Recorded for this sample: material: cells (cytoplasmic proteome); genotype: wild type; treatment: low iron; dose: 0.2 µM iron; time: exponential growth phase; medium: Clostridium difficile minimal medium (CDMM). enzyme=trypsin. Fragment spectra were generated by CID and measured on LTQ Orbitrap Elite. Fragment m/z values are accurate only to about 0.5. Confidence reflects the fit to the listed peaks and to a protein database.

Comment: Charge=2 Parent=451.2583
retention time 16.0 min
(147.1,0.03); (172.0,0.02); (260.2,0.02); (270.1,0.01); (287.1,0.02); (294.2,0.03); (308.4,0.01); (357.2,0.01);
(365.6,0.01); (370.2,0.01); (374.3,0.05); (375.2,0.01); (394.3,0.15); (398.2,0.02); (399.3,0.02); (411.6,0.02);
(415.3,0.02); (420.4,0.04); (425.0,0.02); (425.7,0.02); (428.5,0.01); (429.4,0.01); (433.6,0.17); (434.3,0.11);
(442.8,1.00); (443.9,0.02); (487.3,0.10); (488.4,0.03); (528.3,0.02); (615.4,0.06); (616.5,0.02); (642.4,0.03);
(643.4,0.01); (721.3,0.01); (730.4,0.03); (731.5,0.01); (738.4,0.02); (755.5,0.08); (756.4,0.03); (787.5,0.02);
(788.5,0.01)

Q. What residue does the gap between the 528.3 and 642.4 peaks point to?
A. Gap 114.1: asparagine (N), residue mass 114.0.

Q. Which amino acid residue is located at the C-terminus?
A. Lysine (K)

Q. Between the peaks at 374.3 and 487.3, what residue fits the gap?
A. Difference 113.0, in line with leucine or isoleucine (L/I) (residue mass 113.1).

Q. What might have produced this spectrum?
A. NGDKINIK, probability 0.99

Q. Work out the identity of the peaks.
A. y1 at 147.1, y3 at 374.3, y4 at 487.3, y5 at 615.4, y6 at 730.4, y7++ at 394.3, b5 at 528.3, b6 at 642.4, b7 at 755.5, b4-NH3 at 398.2, b7-NH3 at 738.4, y3 13C at 375.2, y4 13C at 488.4, y5 13C at 616.5, b6 13C at 643.4, y6 13C at 731.5, b7 13C at 756.4

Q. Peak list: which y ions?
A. y1, y3, y4, y5, y6 and y7.

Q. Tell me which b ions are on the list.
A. b5, b6 and b7.

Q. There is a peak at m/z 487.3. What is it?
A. The ion y4 accounts for m/z 487.3: the last 4 residues (INIK), charge 1+.